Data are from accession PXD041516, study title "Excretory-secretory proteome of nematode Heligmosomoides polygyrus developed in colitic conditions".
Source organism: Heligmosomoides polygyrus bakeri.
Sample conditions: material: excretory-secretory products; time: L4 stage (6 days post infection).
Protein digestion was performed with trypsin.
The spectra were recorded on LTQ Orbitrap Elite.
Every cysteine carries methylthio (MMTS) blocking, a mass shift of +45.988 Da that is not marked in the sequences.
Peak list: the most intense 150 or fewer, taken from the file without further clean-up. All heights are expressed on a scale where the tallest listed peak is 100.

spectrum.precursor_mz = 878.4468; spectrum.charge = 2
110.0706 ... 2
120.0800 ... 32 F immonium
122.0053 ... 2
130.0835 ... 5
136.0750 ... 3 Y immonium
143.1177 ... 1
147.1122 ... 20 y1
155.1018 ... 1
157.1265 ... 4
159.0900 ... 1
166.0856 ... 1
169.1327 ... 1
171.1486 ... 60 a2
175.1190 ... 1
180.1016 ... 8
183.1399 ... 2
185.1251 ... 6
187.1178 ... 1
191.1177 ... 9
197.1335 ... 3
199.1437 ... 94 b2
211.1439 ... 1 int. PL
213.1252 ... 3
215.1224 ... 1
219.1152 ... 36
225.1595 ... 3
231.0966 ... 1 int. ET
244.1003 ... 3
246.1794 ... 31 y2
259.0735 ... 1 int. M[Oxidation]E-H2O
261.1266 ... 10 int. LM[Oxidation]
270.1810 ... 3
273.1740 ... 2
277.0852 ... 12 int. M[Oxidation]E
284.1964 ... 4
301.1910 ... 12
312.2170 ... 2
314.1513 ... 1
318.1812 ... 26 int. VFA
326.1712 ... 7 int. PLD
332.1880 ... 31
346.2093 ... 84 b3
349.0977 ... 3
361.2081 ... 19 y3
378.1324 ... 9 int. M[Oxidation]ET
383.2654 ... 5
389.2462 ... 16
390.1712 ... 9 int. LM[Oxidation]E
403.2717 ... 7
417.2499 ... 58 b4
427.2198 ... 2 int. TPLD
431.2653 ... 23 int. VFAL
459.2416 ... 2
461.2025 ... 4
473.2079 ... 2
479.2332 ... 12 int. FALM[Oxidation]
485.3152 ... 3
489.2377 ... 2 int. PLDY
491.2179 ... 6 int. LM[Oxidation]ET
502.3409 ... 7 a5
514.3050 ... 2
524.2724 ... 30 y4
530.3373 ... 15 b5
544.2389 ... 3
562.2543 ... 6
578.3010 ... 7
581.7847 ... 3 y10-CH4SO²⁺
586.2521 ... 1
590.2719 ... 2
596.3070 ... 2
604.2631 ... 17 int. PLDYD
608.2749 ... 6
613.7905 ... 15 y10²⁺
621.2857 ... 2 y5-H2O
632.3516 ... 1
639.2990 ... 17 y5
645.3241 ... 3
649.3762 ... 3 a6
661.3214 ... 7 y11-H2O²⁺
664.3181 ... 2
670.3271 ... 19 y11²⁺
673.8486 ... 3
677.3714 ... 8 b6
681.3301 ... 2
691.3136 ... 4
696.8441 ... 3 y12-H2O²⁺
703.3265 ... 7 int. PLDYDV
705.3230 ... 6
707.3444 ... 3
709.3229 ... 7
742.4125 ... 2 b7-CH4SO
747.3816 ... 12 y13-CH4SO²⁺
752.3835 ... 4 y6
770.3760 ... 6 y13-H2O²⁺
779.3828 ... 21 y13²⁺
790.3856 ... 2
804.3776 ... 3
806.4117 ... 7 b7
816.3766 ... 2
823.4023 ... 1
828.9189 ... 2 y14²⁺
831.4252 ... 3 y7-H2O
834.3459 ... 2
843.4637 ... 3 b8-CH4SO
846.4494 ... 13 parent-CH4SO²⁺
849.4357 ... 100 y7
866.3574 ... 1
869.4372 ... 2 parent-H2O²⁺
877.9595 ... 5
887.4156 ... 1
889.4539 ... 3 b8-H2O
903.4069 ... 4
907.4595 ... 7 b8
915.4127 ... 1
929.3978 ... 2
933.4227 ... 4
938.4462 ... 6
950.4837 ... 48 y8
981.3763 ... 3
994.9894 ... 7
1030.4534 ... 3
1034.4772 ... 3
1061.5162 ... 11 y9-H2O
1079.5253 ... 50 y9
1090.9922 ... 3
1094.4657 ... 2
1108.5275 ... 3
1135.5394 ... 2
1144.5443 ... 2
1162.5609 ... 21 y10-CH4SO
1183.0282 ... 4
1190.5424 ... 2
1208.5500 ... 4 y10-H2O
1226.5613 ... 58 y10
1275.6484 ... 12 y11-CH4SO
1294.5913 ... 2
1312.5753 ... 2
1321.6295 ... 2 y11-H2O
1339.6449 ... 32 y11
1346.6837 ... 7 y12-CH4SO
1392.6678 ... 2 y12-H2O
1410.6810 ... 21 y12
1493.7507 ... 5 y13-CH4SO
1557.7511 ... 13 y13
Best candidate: VVFALM[Oxidation]ETPLDYDVK (confidence 0.99)
Molecular formula: C81H126N16O25S; Error: -0.6 ppm; Share of listed intensity explained: 78%; Taxon: Heligmosomoides polygyrus